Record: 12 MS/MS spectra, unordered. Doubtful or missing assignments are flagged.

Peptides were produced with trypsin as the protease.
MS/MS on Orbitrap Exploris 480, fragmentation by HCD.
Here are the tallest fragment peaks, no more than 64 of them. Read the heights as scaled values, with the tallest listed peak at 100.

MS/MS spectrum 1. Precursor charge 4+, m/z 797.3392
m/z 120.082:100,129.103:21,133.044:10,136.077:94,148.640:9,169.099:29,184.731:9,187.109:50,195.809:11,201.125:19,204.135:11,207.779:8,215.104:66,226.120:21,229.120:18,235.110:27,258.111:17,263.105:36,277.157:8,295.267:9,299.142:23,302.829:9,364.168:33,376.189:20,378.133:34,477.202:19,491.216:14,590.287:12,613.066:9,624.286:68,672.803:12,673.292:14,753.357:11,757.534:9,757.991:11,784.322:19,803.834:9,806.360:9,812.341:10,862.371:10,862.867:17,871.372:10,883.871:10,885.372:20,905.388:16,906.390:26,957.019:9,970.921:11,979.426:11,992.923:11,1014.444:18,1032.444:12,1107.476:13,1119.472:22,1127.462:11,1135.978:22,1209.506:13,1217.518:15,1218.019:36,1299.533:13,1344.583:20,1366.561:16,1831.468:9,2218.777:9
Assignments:
* 204.135 = y2 +GK
* 364.168 = y3 +C(+57.02)
* 624.286 = y5 +PY
* 784.322 = y6 +C(+57.02)
* 885.372 = y7 +T
* 1032.444 = y8 +F
* 1119.472 = y9 +S
* 1344.583 = y11 +PQ
* 672.803 = y11++
* 812.341 = y13++ +E(+21.98)Q
* 905.388 = y15++ +SV
* 1014.444 = y17++ +AF
* 1107.476 = y19++ +GE
* 1135.978 = y20++ +G
* 1217.518 = y21++ +Y
* 215.104 = b2 +VD
* 477.202 = b4 +FD
* 590.287 = b5 +L
* 753.357 = b6 +Y
* 129.103 = y1-H2O
* 803.834 = y13-NH3++
* 1127.462 = y20-NH3++
* 187.109 = a2
* 201.125 = int DL-CO
* 226.120 = int QP
* 229.120 = int DL
* 235.110 = int FS
* 258.111 = int GEA
* 263.105 = int DF
* 277.157 = int LY
* 376.189 = int FDL
* 378.133 = int DFD
* 491.216 = int DFDL
* 120.082 = imm(F)
* 133.044 = imm(C(cam))
* 136.077 = imm(Y)
* 1218.019 = y21++ iso1
Best match: VDFDLYYGGEAFSVEQPQSFTC(+57.02)PYC(+57.02)GK + a sodium ion in place of a proton (+21.982 Da) (site open)
Probability: 0.90
Runners-up: n/a

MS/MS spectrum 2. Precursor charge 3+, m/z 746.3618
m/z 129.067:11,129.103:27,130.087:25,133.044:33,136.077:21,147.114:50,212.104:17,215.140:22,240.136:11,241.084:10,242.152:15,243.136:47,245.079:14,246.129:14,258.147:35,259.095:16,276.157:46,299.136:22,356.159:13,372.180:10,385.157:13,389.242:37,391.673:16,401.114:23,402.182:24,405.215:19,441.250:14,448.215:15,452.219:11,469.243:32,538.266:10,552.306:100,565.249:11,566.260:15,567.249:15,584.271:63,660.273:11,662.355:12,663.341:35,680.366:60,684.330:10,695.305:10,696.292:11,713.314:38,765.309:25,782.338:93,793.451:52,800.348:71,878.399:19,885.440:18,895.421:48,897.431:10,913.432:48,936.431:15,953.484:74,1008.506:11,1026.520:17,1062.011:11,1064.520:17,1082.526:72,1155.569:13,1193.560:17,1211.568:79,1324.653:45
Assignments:
* 147.114 = y1 +K
* 276.157 = y2 +E
* 389.242 = y3 +L
* 552.306 = y4 +Y
* 680.366 = y5 +Q
* 793.451 = y6 +L
* 953.484 = y7 +C(+57.02)
* 1082.526 = y8 +E
* 1211.568 = y9 +E
* 1324.653 = y10 +L
* 212.104 = b2 +PN
* 299.136 = b3 +S
* 356.159 = b4 +G
* 469.243 = b5 +L
* 584.271 = b6 +D
* 713.314 = b7 +E
* 800.348 = b8 +S
* 913.432 = b9 +I
* 1026.520 = b10 +L
* 1155.569 = b11 +E
* 129.103 = y1-H2O
* 130.087 = y1-NH3
* 258.147 = y2-H2O
* 662.355 = y5-H2O
* 663.341 = y5-NH3
* 1064.520 = y8-H2O
* 1193.560 = y9-H2O
* 1062.011 = y18-NH3++
* 452.219 = b5-NH3
* 566.260 = b6-H2O
* 567.249 = b6-NH3
* 695.305 = b7-H2O
* 696.292 = b7-NH3
* 782.338 = b8-H2O
* 895.421 = b9-H2O
* 1008.506 = b10-H2O
* 441.250 = a5
* 885.440 = a9
* 215.140 = int LE-CO
* 241.084 = int EE-H2O
* 242.152 = int LQ
* 243.136 = int LE
* 245.079 = int DE
* 259.095 = int EE
* 372.180 = int LEE
* 402.182 = int C(+57.02)LQ
* 405.215 = int LQY
* 565.249 = int C(+57.02)LQY
* 133.044 = imm(C(cam))
* 136.077 = imm(Y)
Best match: PNSGLDESILEEC(+57.02)LQYLEK
Probability: 0.99
Runners-up: n/a
Calculated mass: 2236.0569 Da | Precursor mass error: +3.0 ppm

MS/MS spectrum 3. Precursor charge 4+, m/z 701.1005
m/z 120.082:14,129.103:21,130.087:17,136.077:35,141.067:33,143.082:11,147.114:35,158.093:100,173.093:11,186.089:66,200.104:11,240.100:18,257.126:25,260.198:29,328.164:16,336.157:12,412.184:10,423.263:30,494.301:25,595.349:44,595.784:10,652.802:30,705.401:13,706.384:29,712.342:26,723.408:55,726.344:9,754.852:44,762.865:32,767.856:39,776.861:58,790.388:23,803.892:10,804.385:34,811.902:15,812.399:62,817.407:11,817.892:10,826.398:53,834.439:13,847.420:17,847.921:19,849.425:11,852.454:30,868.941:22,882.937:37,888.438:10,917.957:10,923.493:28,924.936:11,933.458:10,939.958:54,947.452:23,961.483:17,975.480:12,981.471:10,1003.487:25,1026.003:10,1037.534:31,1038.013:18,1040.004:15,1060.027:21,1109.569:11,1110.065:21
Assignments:
* 147.114 = y1 +K
* 260.198 = y2 +L
* 423.263 = y3 +Y
* 494.301 = y4 +A
* 595.349 = y5 +T
* 723.408 = y6 +Q
* 852.454 = y7 +E
* 923.493 = y8 +A
* 1037.534 = y9 +N
* 1003.487 = y17++
* 1060.027 = y18++ +L
* 1109.569 = y19++ +V
* 186.089 = b2 +NA
* 257.126 = b3 +A
* 328.164 = b4 +A
* 129.103 = y1-H2O
* 130.087 = y1-NH3
* 705.401 = y6-H2O
* 706.384 = y6-NH3
* 834.439 = y7-H2O
* 240.100 = b3-NH3
* 158.093 = a2
* 143.082 = int AA
* 173.093 = int TA
* 200.104 = int AQ
* 336.157 = int TAY
* 120.082 = imm(F)
* 136.077 = imm(Y)
* 1110.065 = y19++ iso1
Best match: NAAAQQVLLENNFTVINAEQTAYLK with a calcium ion in place of two protons (+37.947 Da) (unlocalised)
Probability: 0.90
Runners-up: n/a

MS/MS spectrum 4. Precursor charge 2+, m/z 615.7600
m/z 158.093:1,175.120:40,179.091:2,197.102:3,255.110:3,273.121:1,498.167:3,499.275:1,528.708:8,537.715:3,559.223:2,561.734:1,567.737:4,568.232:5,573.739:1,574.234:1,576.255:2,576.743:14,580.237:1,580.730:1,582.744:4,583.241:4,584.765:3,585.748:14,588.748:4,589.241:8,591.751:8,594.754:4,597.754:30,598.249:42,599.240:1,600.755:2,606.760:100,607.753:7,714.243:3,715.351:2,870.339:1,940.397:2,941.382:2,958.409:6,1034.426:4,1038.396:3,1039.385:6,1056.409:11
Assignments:
* 175.120 = y1 +R
* 498.167 = b4
* 714.243 = b6 +SE
* 870.339 = b7 +R
* 941.382 = b8 +A
* 1056.409 = b9 +D
* 528.708 = b9++
* 158.093 = y1-NH3
* 273.121 = y2-NH3
* 499.275 = y4-H2O
* 715.351 = y6-H2O
* 1038.396 = b9-H2O
* 1039.385 = b9-NH3
* 606.760 = prec-H2O++
Best match: QSMESERADR plus a sodium ion in place of a proton (+21.982 Da), site not determined
Probability: 0.90
Runners-up: n/a

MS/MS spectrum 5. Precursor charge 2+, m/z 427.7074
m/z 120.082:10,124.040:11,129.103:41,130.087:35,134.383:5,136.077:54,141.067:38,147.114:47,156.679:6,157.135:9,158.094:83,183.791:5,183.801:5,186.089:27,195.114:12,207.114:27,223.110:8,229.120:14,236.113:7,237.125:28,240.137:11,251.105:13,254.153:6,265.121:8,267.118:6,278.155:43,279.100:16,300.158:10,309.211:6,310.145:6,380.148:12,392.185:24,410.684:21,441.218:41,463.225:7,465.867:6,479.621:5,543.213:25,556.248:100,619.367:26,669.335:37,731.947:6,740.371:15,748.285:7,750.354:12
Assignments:
* 147.114 = y1 +K
* 278.155 = y2 +M
* 441.218 = y3 +Y
* 556.248 = y4 +D
* 669.335 = y5 +L
* 740.371 = y6 +A
* 186.089 = b2 +NA
* 129.103 = y1-H2O
* 130.087 = y1-NH3
* 158.094 = a2
* 229.120 = int LD
* 251.105 = int DY-CO
* 279.100 = int DY
* 300.158 = int ALD
* 392.185 = int LDY
* 463.225 = int ALDY
* 136.077 = imm(Y)
Best match: NALDYMK
Probability: 0.99
Runners-up: n/a
Calculated mass: 853.4004 Da | Precursor mass error: -0.2 ppm

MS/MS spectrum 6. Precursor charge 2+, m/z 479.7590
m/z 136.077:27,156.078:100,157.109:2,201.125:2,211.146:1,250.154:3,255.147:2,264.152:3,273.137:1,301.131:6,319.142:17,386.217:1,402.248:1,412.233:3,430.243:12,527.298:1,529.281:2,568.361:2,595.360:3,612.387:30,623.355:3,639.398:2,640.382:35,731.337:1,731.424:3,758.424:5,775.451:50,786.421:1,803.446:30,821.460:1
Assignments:
* 156.078 = y1 +H
* 319.142 = y2 +Y
* 529.281 = y4 +PL
* 430.243 = b4
* 527.298 = b5 +P
* 264.152 = b5++
* 640.382 = b6 +L
* 803.446 = b7 +Y
* 301.131 = y2-H2O
* 412.233 = b4-H2O
* 255.147 = b5-H2O++
* 623.355 = b6-NH3
* 786.421 = b7-NH3
* 402.248 = a4
* 612.387 = a6
* 775.451 = a7
* 211.146 = int PL
* 136.077 = imm(Y)
Best match: RATTPLYH
Probability: 0.95
Runners-up: n/a
Calculated mass: 957.5032 Da | Precursor mass error: +0.2 ppm

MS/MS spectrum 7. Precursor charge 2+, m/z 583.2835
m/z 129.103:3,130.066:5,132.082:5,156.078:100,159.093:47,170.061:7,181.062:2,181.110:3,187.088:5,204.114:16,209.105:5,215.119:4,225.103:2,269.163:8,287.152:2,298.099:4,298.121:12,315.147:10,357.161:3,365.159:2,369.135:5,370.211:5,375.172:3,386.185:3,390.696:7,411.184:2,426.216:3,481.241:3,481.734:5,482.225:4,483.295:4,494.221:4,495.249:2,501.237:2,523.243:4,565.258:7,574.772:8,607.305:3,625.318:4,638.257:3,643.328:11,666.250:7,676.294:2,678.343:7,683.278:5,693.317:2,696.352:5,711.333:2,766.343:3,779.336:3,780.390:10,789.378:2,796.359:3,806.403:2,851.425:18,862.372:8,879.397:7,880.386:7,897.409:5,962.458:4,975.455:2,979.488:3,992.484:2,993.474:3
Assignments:
* 156.078 = y1 +H
* 269.163 = y2 +L
* 370.211 = y3 +T
* 483.295 = y4 +L
* 643.328 = y5 +C(+57.02)
* 780.390 = y6 +H
* 390.696 = y6++
* 851.425 = y7 +A
* 426.216 = y7++
* 979.488 = y8 +Q
* 315.147 = b2 +WQ
* 386.185 = b3 +A
* 523.243 = b4 +H
* 683.278 = b5 +C(+57.02)
* 796.359 = b6 +L
* 897.409 = b7 +T
* 625.318 = y5-H2O
* 962.458 = y8-NH3
* 481.241 = y8-H2O++
* 481.734 = y8-NH3++
* 298.121 = b2-NH3
* 666.250 = b5-NH3
* 779.336 = b6-NH3
* 879.397 = b7-H2O
* 880.386 = b7-NH3
* 992.484 = b8-H2O
* 993.474 = b8-NH3
* 287.152 = a2
* 495.249 = a4
* 574.772 = prec-NH3++
* 181.110 = int AH-CO
* 209.105 = int AH
* 298.099 = int HC(+57.02)
* 357.161 = int C(+57.02)LT-H2O
* 369.135 = int AHC(+57.02)
* 375.172 = int C(+57.02)LT
* 411.184 = int HC(+57.02)L
* 482.225 = int AHC(+57.02)L
* 159.093 = imm(W)
Best match: WQAHC(+57.02)LTLH
Probability: 0.99
Runners-up: n/a
Calculated mass: 1164.5498 Da | Precursor mass error: +2.2 ppm

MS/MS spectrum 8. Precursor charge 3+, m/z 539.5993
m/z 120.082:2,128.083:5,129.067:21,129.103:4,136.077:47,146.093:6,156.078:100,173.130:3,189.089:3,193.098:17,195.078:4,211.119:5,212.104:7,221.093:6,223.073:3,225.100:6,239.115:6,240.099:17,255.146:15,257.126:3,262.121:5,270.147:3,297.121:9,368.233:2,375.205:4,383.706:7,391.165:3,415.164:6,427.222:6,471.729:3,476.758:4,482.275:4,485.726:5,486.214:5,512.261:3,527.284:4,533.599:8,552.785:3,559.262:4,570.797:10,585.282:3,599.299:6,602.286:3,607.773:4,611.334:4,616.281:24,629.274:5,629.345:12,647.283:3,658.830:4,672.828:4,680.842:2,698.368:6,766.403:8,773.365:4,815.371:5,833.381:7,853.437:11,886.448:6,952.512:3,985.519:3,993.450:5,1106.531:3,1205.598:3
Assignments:
* 156.078 = y1 +H
* 255.146 = y2 +V
* 368.233 = y3 +I
* 482.275 = y4 +N
* 629.345 = y5 +F
* 766.403 = y6 +H
* 383.706 = y6++
* 853.437 = y7 +S
* 427.222 = y7++
* 952.512 = y8 +V
* 476.758 = y8++
* 527.284 = y9++ +T
* 570.797 = y10++ +S
* 680.842 = y12++ +GY
* 257.126 = b2 +QQ
* 239.115 = b2-H2O
* 240.099 = b2-NH3
* 297.121 = b3-NH3
* 647.283 = b6-H2O
* 833.381 = b8-H2O
* 485.726 = b9-H2O++
* 486.214 = b9-NH3++
* 559.262 = b10-H2O++
* 616.281 = b11-H2O++
* 672.828 = b12-H2O++
* 533.599 = prec-H2O+++
* 189.089 = int ST
* 193.098 = int GY-CO
* 221.093 = int GY
* 225.100 = int SH
* 262.121 = int FN
* 375.205 = int FNI
* 120.082 = imm(F)
* 136.077 = imm(Y)
Best match: QQGYSTVSHFNIVH
Probability: 0.99
Runners-up: n/a
Calculated mass: 1615.7743 Da | Precursor mass error: +1.1 ppm

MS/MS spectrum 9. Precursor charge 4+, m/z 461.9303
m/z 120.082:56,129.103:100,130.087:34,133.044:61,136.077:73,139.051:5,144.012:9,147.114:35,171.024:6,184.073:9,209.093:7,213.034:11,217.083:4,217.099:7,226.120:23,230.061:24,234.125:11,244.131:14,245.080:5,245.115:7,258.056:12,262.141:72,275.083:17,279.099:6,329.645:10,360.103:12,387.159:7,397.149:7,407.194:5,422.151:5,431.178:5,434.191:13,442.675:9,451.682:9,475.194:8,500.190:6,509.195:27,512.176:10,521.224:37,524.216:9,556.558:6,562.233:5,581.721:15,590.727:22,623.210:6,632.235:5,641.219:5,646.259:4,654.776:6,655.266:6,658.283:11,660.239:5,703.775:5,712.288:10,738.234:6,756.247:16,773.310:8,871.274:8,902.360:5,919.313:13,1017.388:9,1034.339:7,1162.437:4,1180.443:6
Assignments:
* 147.114 = y1 +K
* 262.141 = y2 +D
* 434.191 = y4 +GD
* 521.224 = y5 +S
* 658.283 = y6 +H
* 329.645 = y6++
* 773.310 = y7 +D
* 387.159 = y7++
* 902.360 = y8 +E
* 451.682 = y8++
* 1017.388 = y9 +D
* 509.195 = y9++
* 1180.443 = y10 +Y
* 590.727 = y10++
* 654.776 = y11++ +K
* 712.288 = y12++ +D
* 475.194 = y12+++
* 524.216 = y13+++ +F
* 562.233 = y14+++ +N
* 275.083 = b2 +C(+57.02)N
* 422.151 = b3 +F
* 129.103 = y1-H2O
* 130.087 = y1-NH3
* 244.131 = y2-H2O
* 245.115 = y2-NH3
* 442.675 = y8-H2O++
* 500.190 = y9-H2O++
* 1162.437 = y10-H2O
* 581.721 = y10-H2O++
* 646.259 = y11-NH3++
* 703.775 = y12-NH3++
* 258.056 = b2-NH3
* 133.044 = a1
* 217.083 = int DE-CO
* 245.080 = int DE
* 279.099 = int YD
* 360.103 = int DED
* 397.149 = int DHSG
* 407.194 = int DKY
* 120.082 = imm(F)
* 136.077 = imm(Y)
Best match: C(+57.02)NFDKYDEDHSGDDK
Probability: 0.99
Runners-up: n/a
Calculated mass: 1843.6955 Da | Precursor mass error: -1.9 ppm

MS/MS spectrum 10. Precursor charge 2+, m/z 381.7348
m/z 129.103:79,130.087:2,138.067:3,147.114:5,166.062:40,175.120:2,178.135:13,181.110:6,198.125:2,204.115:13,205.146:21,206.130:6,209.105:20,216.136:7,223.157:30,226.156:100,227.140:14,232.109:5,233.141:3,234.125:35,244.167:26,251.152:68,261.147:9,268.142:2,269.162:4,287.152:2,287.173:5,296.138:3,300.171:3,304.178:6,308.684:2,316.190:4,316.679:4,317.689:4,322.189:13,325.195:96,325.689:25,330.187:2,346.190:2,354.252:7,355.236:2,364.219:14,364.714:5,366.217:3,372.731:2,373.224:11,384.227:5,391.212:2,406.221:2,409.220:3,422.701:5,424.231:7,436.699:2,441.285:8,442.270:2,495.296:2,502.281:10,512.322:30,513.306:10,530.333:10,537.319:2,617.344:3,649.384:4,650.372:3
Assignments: -
Best match: no peptide assigned

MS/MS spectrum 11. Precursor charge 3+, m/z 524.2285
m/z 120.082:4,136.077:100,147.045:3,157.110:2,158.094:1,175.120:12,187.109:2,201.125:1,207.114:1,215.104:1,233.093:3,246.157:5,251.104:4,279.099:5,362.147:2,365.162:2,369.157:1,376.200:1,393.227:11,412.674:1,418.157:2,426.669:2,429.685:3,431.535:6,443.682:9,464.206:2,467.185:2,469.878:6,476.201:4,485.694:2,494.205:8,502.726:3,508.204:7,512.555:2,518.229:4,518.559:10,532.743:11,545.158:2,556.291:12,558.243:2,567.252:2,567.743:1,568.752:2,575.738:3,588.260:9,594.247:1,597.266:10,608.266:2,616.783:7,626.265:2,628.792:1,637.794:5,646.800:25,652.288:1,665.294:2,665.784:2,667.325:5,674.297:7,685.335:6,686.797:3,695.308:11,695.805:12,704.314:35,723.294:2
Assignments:
* 175.120 = y1 +R
* 246.157 = y2 +A
* 393.227 = y3 +F
* 556.291 = y4 +Y
* 685.335 = y5 +E
* 426.669 = y6++ +E(+37.95)
* 476.201 = y7++ +V
* 532.743 = y8++ +I
* 597.266 = y9++ +E
* 646.800 = y10++ +V
* 431.535 = y10+++
* 704.314 = y11++ +D
* 469.878 = y11+++
* 279.099 = b2 +YD
* 157.110 = y1-H2O
* 158.094 = y1-NH3
* 376.200 = y3-NH3
* 667.325 = y5-H2O
* 418.157 = y6-NH3++
* 588.260 = y9-H2O++
* 637.794 = y10-H2O++
* 695.308 = y11-H2O++
* 695.805 = y11-NH3++
* 251.104 = a2
* 518.229 = prec-H2O+++
* 518.559 = prec-NH3+++
* 187.109 = int DV-CO
* 215.104 = int DV
* 120.082 = imm(F)
* 136.077 = imm(Y)
Best match: YDVEIVEEYFAR with a calcium ion in place of two protons (+37.947 Da) (unlocalised)
Probability: 0.90
Runners-up: n/a

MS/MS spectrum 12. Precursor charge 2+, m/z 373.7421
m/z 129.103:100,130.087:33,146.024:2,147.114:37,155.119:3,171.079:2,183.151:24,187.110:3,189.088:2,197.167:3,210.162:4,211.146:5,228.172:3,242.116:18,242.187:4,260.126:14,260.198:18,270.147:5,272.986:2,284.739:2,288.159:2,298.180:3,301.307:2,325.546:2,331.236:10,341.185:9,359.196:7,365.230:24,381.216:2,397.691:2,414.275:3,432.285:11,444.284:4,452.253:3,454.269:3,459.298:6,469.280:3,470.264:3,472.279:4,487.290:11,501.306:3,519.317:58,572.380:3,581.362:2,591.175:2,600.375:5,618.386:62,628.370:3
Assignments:
* 147.114 = y1 +K
* 260.198 = y2 +L
* 331.236 = y3 +A
* 432.285 = y4 +T
* 519.317 = y5 +S
* 618.386 = y6 +V
* 228.172 = b2 +KV
* 487.290 = b5 +STA
* 600.375 = b6 +L
* 129.103 = y1-H2O
* 130.087 = y1-NH3
* 242.187 = y2-H2O
* 414.275 = y4-H2O
* 501.306 = y5-H2O
* 210.162 = b2-H2O
* 211.146 = b2-NH3
* 298.180 = b3-NH3
* 469.280 = b5-H2O
* 470.264 = b5-NH3
* 459.298 = a5
* 572.380 = a6
* 365.230 = prec-NH3++
* 171.079 = int ST-H2O
* 187.110 = int VS
* 189.088 = int ST
* 242.116 = int STA-H2O
* 260.126 = int STA
* 270.147 = int VST-H2O
* 288.159 = int VST
* 359.196 = int VSTA
Best match: KVSTALK
Probability: 0.99
Runners-up: n/a
Calculated mass: 745.4698 Da | Precursor mass error: -0.2 ppm